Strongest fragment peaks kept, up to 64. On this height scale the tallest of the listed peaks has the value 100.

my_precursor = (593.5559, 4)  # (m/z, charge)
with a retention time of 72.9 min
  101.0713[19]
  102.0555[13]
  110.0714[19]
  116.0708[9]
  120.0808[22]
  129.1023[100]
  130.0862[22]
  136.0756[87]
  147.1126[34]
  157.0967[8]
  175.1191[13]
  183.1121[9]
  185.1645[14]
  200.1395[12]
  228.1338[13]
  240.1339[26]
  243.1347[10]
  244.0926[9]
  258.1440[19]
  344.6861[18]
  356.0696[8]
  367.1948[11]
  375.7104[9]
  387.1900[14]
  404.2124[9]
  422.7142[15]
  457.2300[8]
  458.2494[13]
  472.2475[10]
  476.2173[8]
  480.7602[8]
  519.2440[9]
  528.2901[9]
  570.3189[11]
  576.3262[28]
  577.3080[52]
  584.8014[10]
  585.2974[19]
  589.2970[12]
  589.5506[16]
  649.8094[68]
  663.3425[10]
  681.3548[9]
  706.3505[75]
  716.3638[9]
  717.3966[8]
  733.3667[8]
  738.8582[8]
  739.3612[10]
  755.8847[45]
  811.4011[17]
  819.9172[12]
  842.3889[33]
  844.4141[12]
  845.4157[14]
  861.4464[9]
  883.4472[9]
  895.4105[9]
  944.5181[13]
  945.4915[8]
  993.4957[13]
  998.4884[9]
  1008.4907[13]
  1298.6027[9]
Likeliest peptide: KEKPSYQVINWRPPEDQEK
Match confidence: near certain, 99%
Chemical formula: C106H163N29O33
Precursor mass error: -1.0 ppm
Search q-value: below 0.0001
Precursor neutral mass: 2370.194 Da
Order not fixed by the main ion series: K1-E2, P4-S5, N10-W11, P13-E15, Q17-E18
Assigned peaks: 147.1126 y1, 404.2124 y3, 519.2440 y4, 842.3889 y7, 998.4884 y8, 1298.6027 y10, 649.8094 y10²⁺, 706.3505 y11²⁺, 755.8847 y12²⁺, 819.9172 y13²⁺, 993.4957 y16²⁺, 258.1440 b2, 570.3189 b5, 367.1948 b6²⁺, 861.4464 b7, 480.7602 b8²⁺, 129.1023 y1-H2O, 130.0862 y1-NH3, 387.1900 y3-NH3, 811.4011 y13-NH3²⁺, 240.1339 b2-H2O, 716.3638 b6-NH3, 844.4141 b7-NH3, 422.7142 b7-NH3²⁺, 472.2475 b8-NH3²⁺, 589.2970 precursor-NH3⁴⁺, 200.1395 int(QV-CO), 228.1338 int(QV), 244.0926 int(DQ), 457.2300 int(NWR), 101.0713 immonium Q, 102.0555 immonium E, 136.0756 immonium Y, 589.5506 precursor-NH3⁴⁺ 13C

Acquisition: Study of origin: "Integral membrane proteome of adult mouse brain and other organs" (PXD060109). Species of origin: Mus musculus. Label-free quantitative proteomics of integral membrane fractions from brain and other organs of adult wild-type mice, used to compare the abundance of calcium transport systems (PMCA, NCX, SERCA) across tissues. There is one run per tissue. Protease for the digest: trypsin.